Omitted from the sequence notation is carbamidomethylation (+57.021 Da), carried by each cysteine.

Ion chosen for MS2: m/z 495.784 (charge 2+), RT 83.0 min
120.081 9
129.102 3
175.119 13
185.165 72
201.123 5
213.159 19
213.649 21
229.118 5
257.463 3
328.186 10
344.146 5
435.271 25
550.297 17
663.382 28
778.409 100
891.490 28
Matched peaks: 120.081 is imm(F), 175.119 is y1, 185.165 is a2, 201.123 is internal-LD-CO, 213.159 is b2, 229.118 is internal-LD, 328.186 is b3, 344.146 is internal-DLD, 435.271 is y3, 550.297 is y4, 663.382 is y5, 778.409 is y6, 891.490 is y7
Best candidate: VLDLDLFR, 0.99
PTMs: none; Elemental formula: C46H75N11O13; Monoisotopic mass: 989.5546 Da; Share of listed intensity explained: 93%; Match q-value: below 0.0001; Source protein: Serine--tRNA ligase, cytoplasmic (Sars1, P26638); Observed mass: 989.553 Da; Order taken from the database: L6-F7

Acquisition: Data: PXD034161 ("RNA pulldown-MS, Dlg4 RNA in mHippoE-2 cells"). The sample under study is from Mus musculus. Sample details: strain: mHippoE-2; material: hippocampal cell line lysate; extract: RNA pulldown, streptavidin-agarose, biotin elution. The digest was prepared with trypsin. MS instrument: Q Exactive HF.